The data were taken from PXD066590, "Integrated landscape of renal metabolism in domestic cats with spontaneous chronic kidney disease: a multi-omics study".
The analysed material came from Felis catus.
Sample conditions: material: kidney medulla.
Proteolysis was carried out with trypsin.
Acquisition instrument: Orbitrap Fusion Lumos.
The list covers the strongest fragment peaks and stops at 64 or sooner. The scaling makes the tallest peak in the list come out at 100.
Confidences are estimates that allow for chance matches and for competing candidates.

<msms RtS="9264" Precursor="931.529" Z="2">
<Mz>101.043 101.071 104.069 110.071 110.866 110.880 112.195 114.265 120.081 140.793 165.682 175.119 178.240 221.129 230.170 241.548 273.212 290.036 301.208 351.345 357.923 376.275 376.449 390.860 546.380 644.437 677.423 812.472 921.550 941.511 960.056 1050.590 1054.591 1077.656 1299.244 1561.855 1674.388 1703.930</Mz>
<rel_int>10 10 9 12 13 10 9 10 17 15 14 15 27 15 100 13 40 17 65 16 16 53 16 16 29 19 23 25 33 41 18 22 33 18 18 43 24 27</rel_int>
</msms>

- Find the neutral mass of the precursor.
  1861.043 Da, which is the difference m/z − 1.00728 multiplied by 2.

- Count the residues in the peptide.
  13 residues long.

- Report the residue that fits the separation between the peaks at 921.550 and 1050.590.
  Spacing 129.040 -> glutamate (E), residue mass 129.043.

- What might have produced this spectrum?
  [TMT6plex]-APTEALEIMMGLK[TMT6plex]
Posterior probability: 99%

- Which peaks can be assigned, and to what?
  230.170 = intact tag, 301.208 = b1, 376.275 = y1, 1561.855 = y12, 941.511 = b7, 273.212 = a1, 921.550 = y6, 1054.591 = b8, 546.380 = y3, 812.472 = b6, 677.423 = y4, 1050.590 = y7

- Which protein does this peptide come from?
  Microtubule-associated protein (MAP4, A0ABI8AQJ9), residues 237 to 249.

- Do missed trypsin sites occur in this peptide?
  None.

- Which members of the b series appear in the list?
  b1, b6, b7 and b8.

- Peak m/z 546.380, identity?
  The m/z 546.380 peak is y3, meaning the last 3 residues (GLK), charge 1+.